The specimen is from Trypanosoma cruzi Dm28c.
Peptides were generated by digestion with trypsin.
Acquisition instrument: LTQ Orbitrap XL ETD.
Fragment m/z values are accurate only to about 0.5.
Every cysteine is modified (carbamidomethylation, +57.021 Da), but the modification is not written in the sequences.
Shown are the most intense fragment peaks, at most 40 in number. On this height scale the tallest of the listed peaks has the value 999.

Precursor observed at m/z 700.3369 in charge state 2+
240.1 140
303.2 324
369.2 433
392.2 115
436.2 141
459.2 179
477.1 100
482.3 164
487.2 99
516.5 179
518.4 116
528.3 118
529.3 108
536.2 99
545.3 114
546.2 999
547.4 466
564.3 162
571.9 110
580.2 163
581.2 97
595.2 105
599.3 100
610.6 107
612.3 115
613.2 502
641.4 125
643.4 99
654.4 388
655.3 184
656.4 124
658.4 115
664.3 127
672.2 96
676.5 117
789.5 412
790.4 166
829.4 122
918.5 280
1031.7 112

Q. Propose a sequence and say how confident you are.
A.
#1 (pyro)-QQELELEEDKR (almost certain)

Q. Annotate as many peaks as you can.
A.
| m/z | ion |
|---|---|
| 240.1 | b2 |
| 303.2 | y2 |
| 369.2 | b3 |
| 482.3 | b4 |
| 516.5 | y8²⁺ |
| 547.4 | y4 |
| 613.2 | b10²⁺ |
| 658.4 | y5-H2O |
| 676.5 | y5 |
| 789.5 | y6 |
| 790.4 | y6 M+1 |
| 918.5 | y7 |
| 1031.7 | y8 |

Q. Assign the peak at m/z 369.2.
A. m/z 369.2 is due to b3, that is, the first 3 residues (QQE), charge 1+.

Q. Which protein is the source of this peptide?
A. Cilia- and flagella-associated protein 45 (TCDM_03323, V5BJP2), residues 264 to 274.